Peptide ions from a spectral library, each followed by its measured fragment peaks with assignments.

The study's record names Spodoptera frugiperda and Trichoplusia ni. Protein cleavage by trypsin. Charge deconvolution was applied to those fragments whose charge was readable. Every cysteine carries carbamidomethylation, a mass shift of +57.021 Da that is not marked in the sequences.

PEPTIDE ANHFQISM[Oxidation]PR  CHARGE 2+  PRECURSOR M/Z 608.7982
110.072 999 imm. H
112.087 41 imm. R-NH3
120.081 90 imm. F
129.102 120
130.087 55
133.043 47
136.076 53
138.066 39
141.066 39
147.113 77
156.077 47
158.092 46 a2
169.061 46 b2-NH3
175.119 178 y1
186.087 35 b2
215.139 35
216.098 54
227.048 40
235.083 60
252.110 76 internal-NH
255.145 191 y2-NH3
257.140 193 internal-HF-CO
270.156 65
272.172 144 y2
276.134 61 internal-FQ
278.125 68
285.134 209 internal-HF
305.135 285 b3-H2O
306.118 306 b3-NH3
323.146 464 b3
338.183 59
355.208 39 y3-CH4SO
395.182 67
425.192 73
442.241 165 y4-CH4SO
453.188 75 b4-NH3
470.214 78 b4
506.240 143 y4
515.248 41
555.325 224 y5-CH4SO
565.310 59
568.287 70
581.246 54 b5-NH3
598.269 53 b5
619.323 129 y5
665.375 38
666.359 94
683.383 661 y6-CH4SO
730.357 61 y6-NH3
747.381 276 y6
802.394 46
830.451 836 y7-CH4SO
894.450 245 y7
901.461 49
909.404 64
967.510 282 y8-CH4SO
1002.513 47
1031.508 173 y8
1047.500 58
1093.488 48
1117.554 88
1152.593 54
1181.550 49
1199.563 40
Conf.: 0.99

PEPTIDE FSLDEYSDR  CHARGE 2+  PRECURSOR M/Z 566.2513
110.072 44
112.087 13 imm. R-NH3
116.071 12
120.081 999 imm. F
129.066 17
129.103 63
130.087 42
136.076 94 imm. Y
141.102 15
147.113 62
156.102 18
158.092 39 y1-NH3
159.092 32
162.091 127
169.134 13
171.077 26
173.129 113 internal-SL-CO
175.119 298 y1
183.113 39 internal-SL-H2O
185.165 32
187.108 84
187.144 20
189.087 24
189.103 20
197.129 13
201.123 224 internal-SL
203.066 12 internal-SD
207.113 327 a2
212.103 14
215.139 13
217.081 32 internal-DE-CO
217.098 62 b2-H2O
218.150 13
229.118 73 internal-LD
235.108 183 b2
245.077 50 internal-DE
273.119 24 y2-NH3
279.134 48
284.172 20
288.203 21
290.145 20 y2
310.176 13
316.149 34 internal-SLD
330.181 23 b3-H2O
331.234 14
358.161 30 internal-LDE
360.151 39 y3-NH3
377.178 77 y3
408.141 14 internal-DEY
411.224 13
523.214 25 y4-NH3
540.241 185 y4
630.382 11
651.271 64 y5-H2O
654.360 17
669.284 274 y5
766.299 15 y6-H2O
767.287 23 y6-NH3
784.310 344 y6
897.394 226 y7
966.413 31 y8-H2O
984.426 210 y8
994.409 15
1145.479 11
Conf.: 0.99

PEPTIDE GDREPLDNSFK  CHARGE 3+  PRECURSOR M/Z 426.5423
110.072 245
115.087 178
120.081 445 imm. F
127.050 103
129.102 507 y1-H2O
130.086 296 y1-NH3
136.076 574
147.113 540 y1
157.134 729
173.092 75
175.119 241
183.149 88
185.129 325
187.108 165
187.144 132
197.128 203
200.103 127
201.123 95
215.139 120
230.077 154
231.113 116
235.144 313
245.096 231
263.635 82
294.148 142
294.181 270 y2
299.099 166 internal-DNS-H2O
317.108 108 internal-DNS
327.202 458
329.157 194 b3
361.183 284
372.156 114
381.214 181 y3
383.206 118 internal-REP
391.201 999
430.204 247 a4
440.188 82 b4-H2O
458.198 490 b4
474.271 216
476.209 186
478.228 73 y4-NH3
495.255 196 y4
509.249 122
526.264 121
527.258 285 a5
538.269 252
555.252 568 b5
584.314 71
585.304 210
589.294 325
593.253 79 y5-NH3
602.325 95
608.306 72
610.283 393 y5
622.326 307
635.317 111
640.341 627 a6
648.312 146
649.304 155
666.323 72
668.334 79 b6
673.367 241
737.365 184
752.355 79
Conf.: 0.99

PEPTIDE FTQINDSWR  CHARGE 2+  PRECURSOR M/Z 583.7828
110.072 556
119.082 112
120.081 999 imm. F
129.066 126
129.102 409
130.087 220
136.076 304
143.118 90
147.113 333
157.097 76
157.134 96
158.092 133 y1-NH3
159.092 78 imm. W
165.069 159
171.113 102
172.116 175
175.119 494 y1
176.107 374
181.097 110
183.113 101
185.165 151
186.089 82
196.145 75
197.129 151
200.139 93
201.124 107
207.113 127
211.108 87
212.103 85
214.155 83
217.137 269
218.153 119
221.128 267 a2
228.134 274
230.113 103
231.113 177 b2-H2O
240.098 82
249.125 82 b2
251.150 89
266.162 88
267.109 108
272.172 327
282.143 73
284.172 151
299.172 209
359.171 100 b3-H2O
418.266 96
448.231 366 y3
450.720 93 y7-H2O 2+
513.315 132
563.259 110 y4
621.335 158
660.273 77 y5-NH3
677.298 446 y5
754.410 114
790.383 443 y6
893.477 91
901.419 195 y7-NH3
901.447 90
918.443 256 y7
956.515 115
981.588 80
1111.573 90
1502.703 276
Conf.: 0.99

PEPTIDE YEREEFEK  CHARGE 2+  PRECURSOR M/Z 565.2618
110.072 158
115.087 44
120.081 568 imm. F
129.066 71
129.102 999 y1-H2O
130.086 881 y1-NH3
136.076 624 imm. Y
141.102 105
147.077 63
147.113 847 y1
157.061 139
167.081 66
169.097 93
175.072 56
175.119 70
183.055 113
184.108 48
199.072 59
212.103 222
217.081 44
227.102 77
233.128 46
240.134 166
249.123 44 internal-EF-CO
258.145 356 y2-H2O
265.117 153 a2
276.156 117 y2
277.119 65 internal-EF
283.141 58
286.104 77
293.113 71 b2
320.124 44
326.171 51
332.192 79
407.229 190
423.226 91 y3
431.262 82
449.215 108 b3
550.265 95 a4
578.259 108 b4
657.357 472
663.306 67
679.305 353 a5
690.274 44 b5-NH3
691.298 89
707.300 943 b5
728.393 69
790.411 66
820.370 67
825.447 123
826.362 298
826.371 226 a6
837.410 54 y6
847.434 85
854.368 510 b6
918.467 66
955.415 576 a7
966.449 86 y7
983.411 555 b7
1000.435 44
1001.424 146
1032.507 52
1111.503 105
1129.514 758 prec
Conf.: 0.99

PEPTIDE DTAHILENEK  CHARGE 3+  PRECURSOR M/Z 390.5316
110.072 603 imm. H
120.081 999
126.055 136
129.066 65
129.102 493 y1-H2O
130.087 243 y1-NH3
136.076 450
136.087 54
144.066 402
147.113 343 y1
149.023 107
157.134 81
158.093 73
165.102 109
166.061 85
171.076 59
175.119 370
181.109 117
183.055 52
185.165 556
189.087 249 a2
192.077 124
199.181 114
203.118 120
209.104 435
213.160 93
217.082 59 b2
223.156 115
226.082 59
244.093 66
249.160 146
251.150 100
258.145 153 y2-H2O
276.133 72
276.155 78 y2
288.203 73
291.166 239
302.167 59
310.149 72 internal-TAH
320.135 67
322.188 128 internal-AHI
348.130 93
373.173 79 y3-NH3
377.197 52
402.200 62
419.232 79
425.178 63 b4
433.220 52 y7-NH3 2+
461.213 74
488.229 52
501.230 157 y4-H2O
505.256 215
519.241 174 y4
553.273 69
566.295 449
603.325 114
618.340 71
632.327 303 y5
665.362 176
745.410 190 y6
860.475 122
882.467 164 y7
953.507 50 y8
1020.505 250
Conf.: 0.99